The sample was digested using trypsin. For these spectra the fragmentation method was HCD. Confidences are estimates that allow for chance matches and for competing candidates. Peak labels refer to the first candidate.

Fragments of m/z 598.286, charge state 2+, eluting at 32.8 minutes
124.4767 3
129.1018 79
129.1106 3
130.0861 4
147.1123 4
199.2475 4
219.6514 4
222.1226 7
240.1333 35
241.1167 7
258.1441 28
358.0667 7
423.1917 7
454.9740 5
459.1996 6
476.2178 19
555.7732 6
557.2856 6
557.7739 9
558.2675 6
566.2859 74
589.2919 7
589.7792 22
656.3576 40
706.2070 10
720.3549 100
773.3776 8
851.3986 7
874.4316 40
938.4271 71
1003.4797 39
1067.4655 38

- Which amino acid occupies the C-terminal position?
  Lysine, written K.

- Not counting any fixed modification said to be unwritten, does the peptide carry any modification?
  The answer is yes: oxidation on M8.

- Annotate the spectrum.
  129.1018 = y1-H2O+; 130.0861 = y1-NH3+; 147.1123 = y1+; 240.1333 = b2-H2O+; 241.1167 = b2-NH3+; 258.1441 = b2+; 423.1917 = y3+; 476.2178 = b4+; 566.2859 = precursor-CH4SO++; 589.2919 = precursor-H2O++; 589.7792 = precursor-NH3++; 656.3576 = y6-CH4SO+; 720.3549 = y6+; 773.3776 = b7+; 851.3986 = y7+; 874.4316 = y8-CH4SO+; 938.4271 = y8+; 1003.4797 = y9-CH4SO+; 1067.4655 = y9+

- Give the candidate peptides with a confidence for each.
  KESMPSLM(ox)EK
Probability: 99%
Lower-ranked matches: n/a